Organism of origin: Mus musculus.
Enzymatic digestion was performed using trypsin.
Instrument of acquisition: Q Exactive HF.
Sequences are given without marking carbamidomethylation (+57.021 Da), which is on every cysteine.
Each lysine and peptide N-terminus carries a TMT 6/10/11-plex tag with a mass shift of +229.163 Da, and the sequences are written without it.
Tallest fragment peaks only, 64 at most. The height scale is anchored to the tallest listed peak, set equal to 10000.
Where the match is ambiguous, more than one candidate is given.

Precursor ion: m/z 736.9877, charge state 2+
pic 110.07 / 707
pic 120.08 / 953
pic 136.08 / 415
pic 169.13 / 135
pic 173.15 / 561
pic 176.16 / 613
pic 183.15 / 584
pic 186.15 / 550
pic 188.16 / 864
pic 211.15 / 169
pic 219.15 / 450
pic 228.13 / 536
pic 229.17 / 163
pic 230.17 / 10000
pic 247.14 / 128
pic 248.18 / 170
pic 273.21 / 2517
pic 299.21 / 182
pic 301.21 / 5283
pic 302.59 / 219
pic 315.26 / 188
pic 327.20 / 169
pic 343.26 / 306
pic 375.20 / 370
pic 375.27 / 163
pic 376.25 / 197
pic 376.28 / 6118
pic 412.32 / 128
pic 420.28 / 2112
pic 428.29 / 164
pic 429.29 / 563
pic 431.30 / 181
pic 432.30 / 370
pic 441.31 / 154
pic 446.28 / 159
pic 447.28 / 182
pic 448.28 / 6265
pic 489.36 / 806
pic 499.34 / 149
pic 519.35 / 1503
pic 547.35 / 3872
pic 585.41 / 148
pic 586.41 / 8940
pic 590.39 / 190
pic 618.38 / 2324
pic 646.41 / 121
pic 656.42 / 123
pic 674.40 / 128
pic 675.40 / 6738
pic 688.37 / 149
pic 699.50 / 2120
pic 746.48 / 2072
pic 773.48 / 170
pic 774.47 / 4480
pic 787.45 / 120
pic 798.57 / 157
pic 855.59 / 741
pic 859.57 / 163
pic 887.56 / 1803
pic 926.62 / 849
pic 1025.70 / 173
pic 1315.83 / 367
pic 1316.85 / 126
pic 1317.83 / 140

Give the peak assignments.
376.28  y1
489.36  y2
586.41  y3
699.50  y4
798.57  y5
855.59  y6
926.62  y7
1025.70  y8
301.21  b1
448.28  b2
547.35  b3
618.38  b4
675.40  b5
774.47  b6
887.56  b7
273.21  a1
420.28  a2
519.35  a3
590.39  a4
746.48  a6
859.57  a7
183.15  LP-CO internal
211.15  LP internal
219.15  FV-CO internal
228.13  VAG internal
247.14  FV internal
327.20  VAGV internal
375.20  FVAG internal
120.08  immonium F
230.17  whole tag

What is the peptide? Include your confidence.
AFVAGVLPLK - secure

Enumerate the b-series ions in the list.
b1, b2, b3, b4, b5, b6 and b7.

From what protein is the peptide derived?
RNA 3'-terminal phosphate cyclase (RtcA, Q9D7H3), residues 196 to 205.

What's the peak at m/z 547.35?
m/z 547.35 = b3; the first 3 residues (AFV), charge 1+.